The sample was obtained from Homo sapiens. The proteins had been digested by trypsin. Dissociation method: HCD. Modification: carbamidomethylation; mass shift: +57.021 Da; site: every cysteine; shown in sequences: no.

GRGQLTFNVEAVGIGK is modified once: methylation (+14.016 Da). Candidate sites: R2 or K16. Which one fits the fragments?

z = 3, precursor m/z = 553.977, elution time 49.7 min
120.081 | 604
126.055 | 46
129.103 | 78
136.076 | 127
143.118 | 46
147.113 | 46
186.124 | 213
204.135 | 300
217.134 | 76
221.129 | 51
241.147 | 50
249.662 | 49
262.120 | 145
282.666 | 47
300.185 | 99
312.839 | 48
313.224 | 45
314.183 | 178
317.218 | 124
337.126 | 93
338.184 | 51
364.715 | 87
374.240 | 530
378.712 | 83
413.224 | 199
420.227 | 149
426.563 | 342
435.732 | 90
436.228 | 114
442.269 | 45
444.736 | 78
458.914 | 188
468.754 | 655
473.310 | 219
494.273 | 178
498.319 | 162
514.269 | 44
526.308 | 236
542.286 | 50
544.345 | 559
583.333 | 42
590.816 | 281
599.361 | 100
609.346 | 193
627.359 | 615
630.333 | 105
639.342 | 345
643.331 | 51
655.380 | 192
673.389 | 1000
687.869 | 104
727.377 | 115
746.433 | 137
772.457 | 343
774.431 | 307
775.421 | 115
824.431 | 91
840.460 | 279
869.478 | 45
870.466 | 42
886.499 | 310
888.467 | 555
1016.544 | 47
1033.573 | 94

Ion evidence (y6 at 544.345, b6 at 627.359 and y7 at 673.389) fits R2, not K16. The modification resides on R2; written in full, GR(me)GQLTFNVEAVGIGK.

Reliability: firm, 99%
Ion assignments:
y1 147.113
y2 204.135
y3 317.218
y4 374.240
y5 473.310
y6 544.345
y7 673.389
y8 772.457
y9 886.499
y10 1033.573
b4 413.224
b5 526.308
b6 627.359
b6 2+ 314.183
b7 774.431
b8 888.467
b8 2+ 444.736
b9 2+ 494.273
y1-H2O 129.103
y2-H2O 186.124
y7-H2O 655.380
y9-NH3 869.478
y10-NH3 1016.544
b6-H2O 609.346
b7-H2O 2+ 378.712
b8-H2O 870.466
b8-H2O 2+ 435.732
b8-NH3 2+ 436.228
a5 498.319
a6 599.361
a7 746.433
internal FN 262.120
F immonium 120.081